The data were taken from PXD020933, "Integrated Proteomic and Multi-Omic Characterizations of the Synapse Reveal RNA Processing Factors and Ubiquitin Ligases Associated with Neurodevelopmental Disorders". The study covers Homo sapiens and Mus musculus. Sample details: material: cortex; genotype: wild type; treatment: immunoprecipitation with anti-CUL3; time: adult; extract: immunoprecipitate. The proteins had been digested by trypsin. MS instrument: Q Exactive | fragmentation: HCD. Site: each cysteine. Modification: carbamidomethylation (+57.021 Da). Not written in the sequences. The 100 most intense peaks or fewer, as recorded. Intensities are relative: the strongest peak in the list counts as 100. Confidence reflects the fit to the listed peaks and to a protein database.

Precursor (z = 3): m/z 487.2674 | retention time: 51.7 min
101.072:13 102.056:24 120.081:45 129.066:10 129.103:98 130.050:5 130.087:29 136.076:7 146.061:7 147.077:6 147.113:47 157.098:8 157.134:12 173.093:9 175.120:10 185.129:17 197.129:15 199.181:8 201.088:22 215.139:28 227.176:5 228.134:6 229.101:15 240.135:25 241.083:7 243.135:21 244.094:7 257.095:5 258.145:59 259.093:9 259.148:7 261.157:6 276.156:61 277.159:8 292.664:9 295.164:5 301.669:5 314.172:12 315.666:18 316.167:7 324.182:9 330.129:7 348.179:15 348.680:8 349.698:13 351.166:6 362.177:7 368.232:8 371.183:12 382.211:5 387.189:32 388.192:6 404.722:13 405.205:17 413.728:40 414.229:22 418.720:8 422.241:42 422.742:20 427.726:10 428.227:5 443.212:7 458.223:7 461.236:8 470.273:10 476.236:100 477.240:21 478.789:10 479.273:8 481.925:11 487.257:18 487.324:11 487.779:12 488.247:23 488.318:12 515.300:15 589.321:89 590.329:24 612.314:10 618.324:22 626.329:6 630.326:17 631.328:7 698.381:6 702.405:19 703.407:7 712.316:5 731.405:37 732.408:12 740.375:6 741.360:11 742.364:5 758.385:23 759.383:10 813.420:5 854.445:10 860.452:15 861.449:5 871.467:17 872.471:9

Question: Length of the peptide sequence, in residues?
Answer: 12 residues long.

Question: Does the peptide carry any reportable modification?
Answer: Yes, the peptide is modified: cyclisation to pyroglutamate on the N-terminus.

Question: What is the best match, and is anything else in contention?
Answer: [Gln->pyro-Glu]-QKKFDQLLAEEK (almost certain)

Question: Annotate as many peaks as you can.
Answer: 476.236 -> y4 | 129.103 -> y1-H2O | 589.321 -> y5 | 276.156 -> y2 | 258.145 -> y2-H2O | 147.113 -> y1 | 120.081 -> imm(F) | 387.189 -> y3-H2O | 130.087 -> y1-NH3 | 240.135 -> b2 | 590.329 -> y5 M+1 | 102.056 -> imm(E) | 758.385 -> b6 | 201.088 -> int. AE | 477.240 -> y4 M+1 | 702.405 -> y6 | 315.666 -> b5++ | 185.129 -> int. LA | 630.326 -> b5 | 871.467 -> b7 | 515.300 -> b4 | 101.072 -> imm(Q) | 371.183 -> b6-NH3++ | 157.134 -> int. LA-CO | 314.172 -> int. LAE | 741.360 -> b6-NH3 | 427.726 -> b7-NH3++ | 759.383 -> b6 M+1 | 854.445 -> b7-NH3 | 612.314 -> b5-H2O | 872.471 -> b7 M+1 | 259.093 -> int. EE | 173.093 -> int. AE-CO | 199.181 -> int. LL-CO | 277.159 -> y2 M+1 | 368.232 -> b3 | 443.212 -> int. LAEE | 244.094 -> int. DQ | 330.129 -> int. AEE | 458.223 -> y4-H2O | 703.407 -> y6 M+1 | 259.148 -> y2-H2O M+1 | 316.167 -> b5++ M+1 | 241.083 -> int. EE-H2O | 631.328 -> b5 M+1 | 740.375 -> b6-H2O | 388.192 -> y3-H2O M+1 | 295.164 -> y5++ | 227.176 -> int. LL | 742.364 -> b6-NH3 M+1 | 428.227 -> b7-NH3++ M+1